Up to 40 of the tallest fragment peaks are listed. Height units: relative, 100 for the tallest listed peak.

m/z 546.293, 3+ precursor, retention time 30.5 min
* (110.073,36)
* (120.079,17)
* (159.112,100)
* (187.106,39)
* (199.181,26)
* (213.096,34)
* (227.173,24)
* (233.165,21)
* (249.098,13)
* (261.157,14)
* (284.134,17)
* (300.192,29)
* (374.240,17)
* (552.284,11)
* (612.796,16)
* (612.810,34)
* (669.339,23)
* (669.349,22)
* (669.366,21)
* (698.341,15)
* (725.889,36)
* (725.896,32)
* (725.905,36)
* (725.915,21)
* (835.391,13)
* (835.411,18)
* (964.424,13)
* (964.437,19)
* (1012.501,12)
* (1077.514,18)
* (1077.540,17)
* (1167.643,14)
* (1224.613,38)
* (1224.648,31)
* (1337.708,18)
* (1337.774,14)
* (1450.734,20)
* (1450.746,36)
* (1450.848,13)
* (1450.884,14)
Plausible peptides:
* SVLLFIEHSVEVAHG (99%)
Share of listed intensity explained: 65%
Cleavages seen: 9 of 14
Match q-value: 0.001
Protein's organism: Homo sapiens
Order not fixed by the main ion series: S1-V2, S9-V12, H14-G15
Assignments:
* (110.073,36) (immonium H)
* (120.079,17) (immonium F)
* (159.112,100) (a2)
* (187.106,39) (b2)
* (199.181,26) (int. LL-CO)
* (213.096,34) (y2)
* (227.173,24) (int. LL)
* (233.165,21) (int. LF-CO)
* (249.098,13) (none)
* (261.157,14) (int. LF)
* (284.134,17) (y3)
* (300.192,29) (b3)
* (374.240,17) (int. LLF)
* (552.284,11) (none)
* (612.796,16) (none)
* (612.810,34) (y11++)
* (669.339,23) (none)
* (669.349,22) (y12++)
* (669.366,21) (none)
* (698.341,15) (y7)
* (725.889,36) (y13++)
* (725.896,32) (none)
* (725.905,36) (none)
* (725.915,21) (none)
* (835.391,13) (none)
* (835.411,18) (y8)
* (964.424,13) (none)
* (964.437,19) (y9)
* (1012.501,12) (none)
* (1077.514,18) (none)
* (1077.540,17) (y10)
* (1167.643,14) (none)
* (1224.613,38) (y11)
* (1224.648,31) (none)
* (1337.708,18) (y12)
* (1337.774,14) (none)
* (1450.734,20) (none)
* (1450.746,36) (y13)
* (1450.848,13) (none)
* (1450.884,14) (none)

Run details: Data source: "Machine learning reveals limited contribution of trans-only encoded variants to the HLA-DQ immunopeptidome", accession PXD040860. Species: Homo sapiens. Sample details: run type: fraction series; strain: IHW09004; material: HLA-homozygous B lymphoblastoid cells; medium: RPMI with 15% fetal bovine serum and sodium pyruvate; extract: HLA-DQ-bound peptides (SPVL3 antibody affinity eluate); fraction: RP-HPLC fraction 26. There was no protease digestion in this experiment. For these measurements the instrument was TripleTOF 5600.